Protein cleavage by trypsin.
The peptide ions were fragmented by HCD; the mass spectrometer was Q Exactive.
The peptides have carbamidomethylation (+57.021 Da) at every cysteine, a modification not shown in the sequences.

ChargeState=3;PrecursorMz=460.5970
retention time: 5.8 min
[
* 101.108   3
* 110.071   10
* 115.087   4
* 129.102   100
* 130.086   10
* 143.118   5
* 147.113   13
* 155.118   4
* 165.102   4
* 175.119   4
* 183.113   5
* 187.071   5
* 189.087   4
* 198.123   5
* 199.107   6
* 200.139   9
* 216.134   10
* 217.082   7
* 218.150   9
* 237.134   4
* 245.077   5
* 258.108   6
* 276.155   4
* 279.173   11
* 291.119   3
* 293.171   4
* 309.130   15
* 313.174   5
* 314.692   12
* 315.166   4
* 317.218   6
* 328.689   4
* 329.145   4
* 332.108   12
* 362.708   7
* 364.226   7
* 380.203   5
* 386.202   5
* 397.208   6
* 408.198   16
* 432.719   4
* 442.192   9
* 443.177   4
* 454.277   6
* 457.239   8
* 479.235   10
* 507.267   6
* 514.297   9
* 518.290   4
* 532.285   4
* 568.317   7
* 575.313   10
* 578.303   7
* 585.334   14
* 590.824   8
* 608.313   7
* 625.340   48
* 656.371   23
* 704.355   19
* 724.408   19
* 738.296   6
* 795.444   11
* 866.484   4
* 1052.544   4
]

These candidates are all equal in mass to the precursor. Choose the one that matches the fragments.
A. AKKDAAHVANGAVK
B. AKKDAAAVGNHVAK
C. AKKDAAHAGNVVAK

B - AKKDAAAVGNHVAK.

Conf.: very strong
Fragment assignments: 129.102 [y1-18] | 625.340 [y6] | 656.371 [b7] | 724.408 [y7] | 408.198 [internal VGNH] | 309.130 [internal GNH] | 585.334 [b6] | 147.113 [y1] | 795.444 [y8] | 110.071 [imm(H)] | 130.086 [y1-17] | 514.297 [b5] | 200.139 [b2] | 218.150 [y2] | 590.824 [y12(2+)] | 362.708 [y7(2+)] | 568.317 [y5] | 608.313 [y6-17] | 454.277 [y4] | 317.218 [y3] | 258.108 [internal DAA] | 187.071 [internal DA] | 313.174 [y6(2+)] | 183.113 [b2-17] | 386.202 [internal KDAA] | 329.145 [internal DAAA] | 237.134 [internal HV] | 532.285 [b11(2+)] | 293.171 [b6(2+)] | 328.689 [b7(2+)] | 315.166 [internal KDA] | 866.484 [y9] | 1052.544 [y11] | 101.108 [imm(K)]